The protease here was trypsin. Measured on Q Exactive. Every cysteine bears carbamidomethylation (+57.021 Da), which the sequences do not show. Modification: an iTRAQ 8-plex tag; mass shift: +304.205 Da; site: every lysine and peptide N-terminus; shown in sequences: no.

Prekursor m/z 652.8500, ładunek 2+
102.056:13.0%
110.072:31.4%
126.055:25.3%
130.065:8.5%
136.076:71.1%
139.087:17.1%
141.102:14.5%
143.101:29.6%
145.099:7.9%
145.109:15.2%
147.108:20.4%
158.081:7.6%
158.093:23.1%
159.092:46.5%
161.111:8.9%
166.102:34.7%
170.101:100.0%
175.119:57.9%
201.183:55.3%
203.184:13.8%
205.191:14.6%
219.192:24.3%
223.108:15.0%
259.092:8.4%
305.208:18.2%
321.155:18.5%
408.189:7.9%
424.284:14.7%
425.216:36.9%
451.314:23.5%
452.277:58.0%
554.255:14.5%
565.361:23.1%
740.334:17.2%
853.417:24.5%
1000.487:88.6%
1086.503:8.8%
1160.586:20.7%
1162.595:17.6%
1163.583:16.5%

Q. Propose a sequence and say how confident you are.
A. FLWESYR
Confidence: 99%
Other contenders: none

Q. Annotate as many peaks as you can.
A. 102.056 [immonium E] | 136.076 [immonium Y] | 158.093 [y1-17] | 159.092 [immonium W] | 175.119 [y1] | 321.155 [y2-17] | 408.189 [y3-17] | 424.284 [a1] | 425.216 [y3] | 452.277 [b1] | 554.255 [y4] | 565.361 [b2] | 740.334 [y5] | 853.417 [y6]

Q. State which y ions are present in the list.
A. y1, y3, y4, y5 and y6.

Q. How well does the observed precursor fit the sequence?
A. The theoretical value, m/z 652.8507, yields a relative error of -1.0 ppm.